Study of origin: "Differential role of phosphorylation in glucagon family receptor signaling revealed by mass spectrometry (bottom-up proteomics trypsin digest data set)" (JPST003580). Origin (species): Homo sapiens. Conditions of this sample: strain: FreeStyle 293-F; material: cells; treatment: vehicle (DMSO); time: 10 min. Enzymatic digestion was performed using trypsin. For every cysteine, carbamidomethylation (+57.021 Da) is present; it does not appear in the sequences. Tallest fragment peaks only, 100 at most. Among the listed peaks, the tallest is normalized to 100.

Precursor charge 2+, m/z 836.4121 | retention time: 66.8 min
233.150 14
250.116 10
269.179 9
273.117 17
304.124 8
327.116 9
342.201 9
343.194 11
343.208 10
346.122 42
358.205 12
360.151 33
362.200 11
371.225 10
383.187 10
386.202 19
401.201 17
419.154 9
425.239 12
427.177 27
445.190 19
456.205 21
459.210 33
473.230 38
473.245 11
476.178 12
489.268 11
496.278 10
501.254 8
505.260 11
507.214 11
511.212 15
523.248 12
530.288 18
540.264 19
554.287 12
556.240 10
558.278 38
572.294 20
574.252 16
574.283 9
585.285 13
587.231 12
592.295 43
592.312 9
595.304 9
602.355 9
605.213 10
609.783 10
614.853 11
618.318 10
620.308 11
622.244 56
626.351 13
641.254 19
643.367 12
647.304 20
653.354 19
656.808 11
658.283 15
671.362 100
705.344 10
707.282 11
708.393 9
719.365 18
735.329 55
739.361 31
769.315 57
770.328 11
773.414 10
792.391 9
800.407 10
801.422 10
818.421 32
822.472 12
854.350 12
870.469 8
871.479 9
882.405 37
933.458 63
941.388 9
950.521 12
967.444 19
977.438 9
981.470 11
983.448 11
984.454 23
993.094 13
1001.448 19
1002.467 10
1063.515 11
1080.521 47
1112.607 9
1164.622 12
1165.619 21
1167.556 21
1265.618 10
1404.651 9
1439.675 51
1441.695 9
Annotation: 233.150 y2, 505.260 y5, 592.295 y6, 739.361 y7, 1001.448 y9, 572.294 b5, 671.362 b6, 818.421 b7, 933.458 b8, 1080.521 b9, 1167.556 b10, 1439.675 b13, 343.194 y3-H2O, 401.201 y4-NH3, 574.283 y6-H2O, 983.448 y9-H2O, 425.239 b4-H2O, 554.287 b5-H2O, 653.354 b6-H2O, 643.367 a6, 346.122 int SEE, 360.151 int SSGQ, 386.202 int SGQI, 445.190 int SEEV, 459.210 int LSEE
Best candidate: LLSEEVFDFSSGQIT - very high, 99%
Theoretical neutral mass: 1670.8039 Da
Mass error: +3.4 ppm
Matched intensity: 39%
Species: Homo sapiens
Neutral mass: 1670.810 Da
Peptide ends: one end was not made by the enzyme
Residues whose order the peaks leave open: L1-E5, S11-Q13, I14-T15